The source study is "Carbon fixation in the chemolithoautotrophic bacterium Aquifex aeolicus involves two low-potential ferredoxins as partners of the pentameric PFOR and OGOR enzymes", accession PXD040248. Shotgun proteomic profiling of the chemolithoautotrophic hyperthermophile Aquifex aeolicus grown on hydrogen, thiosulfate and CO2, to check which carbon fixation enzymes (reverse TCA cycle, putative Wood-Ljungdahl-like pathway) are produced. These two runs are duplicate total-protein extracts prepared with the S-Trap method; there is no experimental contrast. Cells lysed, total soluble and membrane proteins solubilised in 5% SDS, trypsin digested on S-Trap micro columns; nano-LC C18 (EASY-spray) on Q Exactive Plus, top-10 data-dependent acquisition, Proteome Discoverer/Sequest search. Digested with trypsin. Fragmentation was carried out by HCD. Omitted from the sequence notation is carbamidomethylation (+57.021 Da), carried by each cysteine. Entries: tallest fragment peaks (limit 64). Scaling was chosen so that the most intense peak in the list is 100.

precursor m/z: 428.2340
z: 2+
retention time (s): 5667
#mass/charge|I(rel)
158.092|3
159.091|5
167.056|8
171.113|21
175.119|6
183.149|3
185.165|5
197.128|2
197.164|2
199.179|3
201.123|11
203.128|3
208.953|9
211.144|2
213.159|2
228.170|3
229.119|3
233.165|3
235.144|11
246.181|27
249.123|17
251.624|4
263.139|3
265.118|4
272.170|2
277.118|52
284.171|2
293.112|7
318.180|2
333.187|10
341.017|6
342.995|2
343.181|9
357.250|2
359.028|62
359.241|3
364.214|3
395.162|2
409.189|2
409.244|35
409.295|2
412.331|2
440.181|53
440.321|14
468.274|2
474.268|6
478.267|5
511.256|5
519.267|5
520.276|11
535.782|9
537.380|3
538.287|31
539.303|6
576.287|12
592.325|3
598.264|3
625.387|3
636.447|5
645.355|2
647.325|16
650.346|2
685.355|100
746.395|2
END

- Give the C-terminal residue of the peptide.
  The residue is lysine (K).

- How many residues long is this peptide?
  A total of 7 residues.

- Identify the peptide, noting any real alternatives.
  GLFEYVK
Estimated confidence: strong

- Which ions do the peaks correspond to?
  b2 at 171.113 | y2-H2O at 228.170 | y2 at 246.181 | b3 at 318.180 | y5^2+ at 343.181 | y3 at 409.244 | FEY internal at 440.181 | y4-H2O at 520.276 | y4 at 538.287 | y5 at 685.355

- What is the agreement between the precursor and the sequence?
  Calc. m/z 428.2342, error -0.4 ppm.

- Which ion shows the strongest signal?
  m/z 685.355 corresponds to y5, i.e. the last 5 residues (FEYVK), charge 1+.

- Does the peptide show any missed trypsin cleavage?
  No, none.

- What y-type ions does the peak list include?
  y2, y3, y4 and y5.